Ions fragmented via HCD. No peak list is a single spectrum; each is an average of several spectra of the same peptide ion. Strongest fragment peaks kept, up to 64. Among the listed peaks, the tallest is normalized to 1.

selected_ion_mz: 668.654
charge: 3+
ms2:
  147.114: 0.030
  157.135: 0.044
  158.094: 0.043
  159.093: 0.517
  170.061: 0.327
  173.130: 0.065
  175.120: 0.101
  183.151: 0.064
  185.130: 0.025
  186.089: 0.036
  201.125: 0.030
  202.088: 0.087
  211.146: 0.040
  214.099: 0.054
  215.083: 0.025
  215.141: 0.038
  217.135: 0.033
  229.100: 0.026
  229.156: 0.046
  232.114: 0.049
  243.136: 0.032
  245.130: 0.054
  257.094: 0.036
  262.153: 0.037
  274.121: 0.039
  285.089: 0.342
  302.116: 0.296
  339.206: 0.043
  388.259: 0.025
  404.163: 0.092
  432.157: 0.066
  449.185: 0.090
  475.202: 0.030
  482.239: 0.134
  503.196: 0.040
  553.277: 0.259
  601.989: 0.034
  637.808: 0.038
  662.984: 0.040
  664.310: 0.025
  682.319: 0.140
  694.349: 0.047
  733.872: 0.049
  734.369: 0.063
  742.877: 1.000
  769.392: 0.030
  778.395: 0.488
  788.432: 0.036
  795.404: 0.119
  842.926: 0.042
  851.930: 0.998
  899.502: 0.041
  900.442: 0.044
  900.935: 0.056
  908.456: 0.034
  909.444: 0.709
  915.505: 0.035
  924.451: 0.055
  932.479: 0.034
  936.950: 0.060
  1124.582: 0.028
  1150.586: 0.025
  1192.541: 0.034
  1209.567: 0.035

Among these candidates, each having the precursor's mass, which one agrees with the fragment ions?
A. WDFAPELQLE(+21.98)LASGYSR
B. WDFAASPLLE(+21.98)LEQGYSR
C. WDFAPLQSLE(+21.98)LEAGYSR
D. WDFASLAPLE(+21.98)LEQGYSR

C fits best.

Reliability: firm, 99%
Fragment matches: y1 at 175.120 | y2 at 262.153 | y4 at 482.239 | y5 at 553.277 | y6 at 682.319 | y7 at 795.404 | y11(2+) at 637.808 | y12(2+) at 694.349 | y13(2+) at 742.877 | y14(2+) at 778.395 | y15(2+) at 851.930 | y16(2+) at 909.444 | b2 at 302.116 | b3 at 449.185 | b10 at 1209.567 | y1-NH3 at 158.094 | y6-H2O at 664.310 | y13-H2O(2+) at 733.872 | y13-NH3(2+) at 734.369 | y14-H2O(2+) at 769.392 | y15-H2O(2+) at 842.926 | y16-H2O(2+) at 900.442 | y16-NH3(2+) at 900.935 | b10-NH3 at 1192.541 | a2 at 274.121 | precursor-NH3(3+) at 662.984 | internal SL-CO at 173.130 | internal PL-CO at 183.151 | internal SL at 201.125 | internal PL at 211.146 | internal LE-CO at 215.141 | internal LE at 243.136 | internal PLQ at 339.206 | W immonium at 159.093